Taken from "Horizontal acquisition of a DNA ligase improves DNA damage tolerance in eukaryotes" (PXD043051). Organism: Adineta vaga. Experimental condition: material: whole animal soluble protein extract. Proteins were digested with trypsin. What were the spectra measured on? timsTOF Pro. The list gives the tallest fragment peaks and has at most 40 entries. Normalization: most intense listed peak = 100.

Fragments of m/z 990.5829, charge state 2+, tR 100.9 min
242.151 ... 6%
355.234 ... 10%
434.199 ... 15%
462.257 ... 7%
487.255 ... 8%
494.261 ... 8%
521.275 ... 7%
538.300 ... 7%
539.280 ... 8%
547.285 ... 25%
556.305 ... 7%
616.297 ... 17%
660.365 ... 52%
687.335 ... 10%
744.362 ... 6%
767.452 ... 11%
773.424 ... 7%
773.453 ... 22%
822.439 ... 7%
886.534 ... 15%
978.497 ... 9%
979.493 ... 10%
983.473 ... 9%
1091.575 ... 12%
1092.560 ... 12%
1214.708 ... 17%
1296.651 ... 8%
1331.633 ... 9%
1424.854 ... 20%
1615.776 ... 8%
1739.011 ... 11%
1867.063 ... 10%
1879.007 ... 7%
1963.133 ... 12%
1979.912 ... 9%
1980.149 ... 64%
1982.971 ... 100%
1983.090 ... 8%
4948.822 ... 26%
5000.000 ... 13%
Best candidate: IQISNPLSQLLIILSDGR
Estimated confidence: confident
Mods: none | Monoisotopic mass: 1979.1415 Da | Explained intensity: 46% | Bonds covered: 10 of 17 | Neutral mass: 1979.151 Da
Peak labels:
434.199	y4
547.285	y5
660.365	y6
773.453	y7
886.534	y8
1214.708	y11
1424.854	y13
1739.011	y16
1867.063	y17
242.151	b2
355.234	b3
556.305	b5
538.300	b5-H2O
539.280	b5-NH3
1980.149	parent